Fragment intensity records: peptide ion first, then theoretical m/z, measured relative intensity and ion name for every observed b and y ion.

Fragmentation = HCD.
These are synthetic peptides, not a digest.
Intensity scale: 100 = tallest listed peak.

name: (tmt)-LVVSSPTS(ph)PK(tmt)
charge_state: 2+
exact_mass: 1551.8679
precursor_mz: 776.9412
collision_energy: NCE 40
mass_to_charge: [343.2543, 376.2757, 442.3227, 473.3285, 541.3911, 628.4232, 715.4551, 913.5556]
int: [100, 31, 86, 99, 43, 31, 21, 2]
assignment: ["b1", "y1", "b2", "y2", "b3", "b4", "b5", "b7"]

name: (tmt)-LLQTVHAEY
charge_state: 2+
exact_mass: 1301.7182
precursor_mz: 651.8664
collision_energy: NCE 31
mass_to_charge: [182.0812, 382.1609, 456.3383, 461.2896, 496.8082, 519.2198, 561.3295, 584.3969, 618.2882, 685.4446, 784.5130, 921.5719, 960.4785]
int: [2, 1, 6, 78, 38, 16, 40, 15, 2, 49, 100, 8, 1]
assignment: ["y1", "y3", "b2", "b6^2+", "b7^2+", "y4", "b8^2+", "b3", "y5", "b4", "b5", "b6", "y8"]

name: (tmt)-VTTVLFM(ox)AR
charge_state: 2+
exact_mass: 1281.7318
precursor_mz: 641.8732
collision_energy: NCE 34
mass_to_charge: [175.1190, 246.1561, 329.2386, 393.1915, 430.2863, 531.3340, 540.2599, 630.4024, 653.3439, 743.4865, 752.4124, 853.4600, 954.5077, 1037.5903]
int: [67, 19, 100, 4, 30, 28, 3, 81, 7, 88, 5, 6, 23, 5]
assignment: ["y1", "y2", "b1", "y3", "b2", "b3", "y4", "b4", "y5", "b5", "y6", "y7", "y8", "b7"]

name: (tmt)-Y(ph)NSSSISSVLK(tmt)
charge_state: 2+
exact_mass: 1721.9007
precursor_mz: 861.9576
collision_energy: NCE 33
mass_to_charge: [376.2757, 473.1999, 489.3598, 587.2428, 588.4282, 674.2748, 675.4603, 761.3068, 762.4922, 848.3389, 875.5764, 961.4230, 962.6083, 1049.6404, 1135.4871, 1136.6724, 1234.5554, 1250.7153, 1347.6395]
int: [100, 27, 61, 15, 16, 13, 18, 11, 48, 10, 16, 15, 15, 14, 3, 10, 8, 13, 27]
assignment: ["y1", "b1", "y2", "b2", "y3", "b3", "y4", "b4", "y5", "b5", "y6", "b6", "y7", "y8", "b8", "y9", "b9", "y10", "b10"]

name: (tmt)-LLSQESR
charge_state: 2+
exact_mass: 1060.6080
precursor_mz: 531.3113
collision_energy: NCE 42
mass_to_charge: [175.1190, 262.1510, 343.2543, 391.1936, 456.3383, 519.2521, 543.3704, 606.2842, 671.4290, 719.3682, 800.4716]
int: [60, 100, 45, 4, 38, 5, 31, 15, 29, 25, 30]
assignment: ["y1", "y2", "b1", "y3", "b2", "y4", "b3", "y5", "b4", "y6", "b5"]

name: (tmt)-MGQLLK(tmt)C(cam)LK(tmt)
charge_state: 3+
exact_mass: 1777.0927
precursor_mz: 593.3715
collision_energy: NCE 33
mass_to_charge: [361.2107, 376.2757, 418.2321, 489.3598, 503.8278, 546.2907, 560.3698, 565.3620, 616.9119, 645.3773, 649.3904, 659.3748, 680.9412, 701.9194, 709.4519, 772.4589]
int: [27, 59, 14, 18, 40, 21, 31, 61, 25, 25, 36, 22, 15, 30, 100, 15]
assignment: ["b1", "y1", "b2", "y2", "y4^2+", "b3", "y5^2+", "b6^2+", "y6^2+", "b7^2+", "y3", "b4", "y7^2+", "b8^2+", "y8^2+", "b5"]